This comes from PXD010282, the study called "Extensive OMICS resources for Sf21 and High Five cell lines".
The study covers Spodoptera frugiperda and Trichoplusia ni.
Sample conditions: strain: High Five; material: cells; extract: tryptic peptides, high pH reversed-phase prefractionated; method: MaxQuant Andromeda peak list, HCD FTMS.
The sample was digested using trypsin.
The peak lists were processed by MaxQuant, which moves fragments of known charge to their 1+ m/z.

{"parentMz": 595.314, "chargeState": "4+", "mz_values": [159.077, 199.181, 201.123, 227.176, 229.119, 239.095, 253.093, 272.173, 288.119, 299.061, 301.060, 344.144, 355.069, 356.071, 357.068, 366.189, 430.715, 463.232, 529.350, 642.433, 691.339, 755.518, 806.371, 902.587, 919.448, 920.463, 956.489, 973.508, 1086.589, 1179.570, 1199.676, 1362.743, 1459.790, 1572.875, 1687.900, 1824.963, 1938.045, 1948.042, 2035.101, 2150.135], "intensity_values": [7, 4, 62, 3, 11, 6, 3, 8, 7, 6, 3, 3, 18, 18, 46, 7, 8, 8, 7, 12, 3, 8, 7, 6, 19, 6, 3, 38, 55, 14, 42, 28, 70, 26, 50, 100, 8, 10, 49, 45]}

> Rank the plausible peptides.
DLDPLHDLPYLLLESSERPR
Chance of being right: 99%

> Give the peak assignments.
y2+ = 272.173, y6++ = 366.189, y7++ = 430.715, y8+ = 973.508, y9+ = 1086.589, y10+ = 1199.676, y11+ = 1362.743, y12+ = 1459.790, y13+ = 1572.875, y14+ = 1687.900, y15+ = 1824.963, y16+ = 1938.045, y17+ = 2035.101, y18+ = 2150.135, b2+ = 229.119, b3+ = 344.144, b6+ = 691.339, b7+ = 806.371, b8+ = 919.448, b10+ = 1179.570, y8-NH3+ = 956.489, a2+ = 201.123, int(LL-CO) = 199.181, int(LL) = 227.176, int(HD) = 253.093, int(DPLH) = 463.232

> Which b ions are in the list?
b2, b3, b6, b7, b8 and b10.

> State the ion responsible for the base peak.
m/z 1824.963 is labelled y15+, which refers to the last 15 residues (HDLPYLLLESSERPR), charge 1+.